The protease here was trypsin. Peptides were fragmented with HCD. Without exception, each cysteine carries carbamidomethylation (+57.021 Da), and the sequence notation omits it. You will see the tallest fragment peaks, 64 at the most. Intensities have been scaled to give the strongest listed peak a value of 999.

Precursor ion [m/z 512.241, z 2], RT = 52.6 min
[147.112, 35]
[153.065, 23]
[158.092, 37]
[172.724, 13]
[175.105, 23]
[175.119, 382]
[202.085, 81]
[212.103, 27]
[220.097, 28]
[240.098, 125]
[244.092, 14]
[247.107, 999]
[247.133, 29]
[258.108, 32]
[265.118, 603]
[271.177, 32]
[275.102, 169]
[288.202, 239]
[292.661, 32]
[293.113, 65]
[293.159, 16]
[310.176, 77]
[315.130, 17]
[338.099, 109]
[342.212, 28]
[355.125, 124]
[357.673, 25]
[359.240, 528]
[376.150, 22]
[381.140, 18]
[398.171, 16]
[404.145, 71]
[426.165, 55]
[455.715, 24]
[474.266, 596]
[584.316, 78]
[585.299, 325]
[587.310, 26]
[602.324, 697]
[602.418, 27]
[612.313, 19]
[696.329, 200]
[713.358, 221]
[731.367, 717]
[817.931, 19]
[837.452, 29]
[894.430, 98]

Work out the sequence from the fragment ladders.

For precursor m/z 512.241 and charge 2+: neutral mass 1022.467 Da.

y ions, from the C-terminus, starting at water plus a proton (19.018):
y1 175.119: +156.101 = R
y2 288.202: +113.083 = L/I
y3 359.240: +71.038 = A
y4 474.266: +115.026 = D
y5 602.324: +128.058 = Q
y6 731.367: +129.043 = E
y7 894.430: +163.063 = Y
Step from the last y ion to MH+: 129.04 = E

Spectrum assigned to EYEQDALR (calc. 1022.467 Da). Telling L from I takes more than these masses.

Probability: 99%
Peaks accounted for:
175.119 → y1 +R
288.202 → y2 +L
359.240 → y3 +A
474.266 → y4 +D
602.324 → y5 +Q
731.367 → y6 +E
894.430 → y7 +Y
293.113 → b2 +EY
158.092 → y1-17
271.177 → y2-17
342.212 → y3-17
584.316 → y5-18
585.299 → y5-17
292.661 → y5-18(2+)
713.358 → y6-18
357.673 → y6-17(2+)
275.102 → b2-18
404.145 → b3-18
265.118 → a2
240.098 → internal-EQ-18
244.092 → internal-QD
258.108 → internal-EQ
315.130 → internal-QDA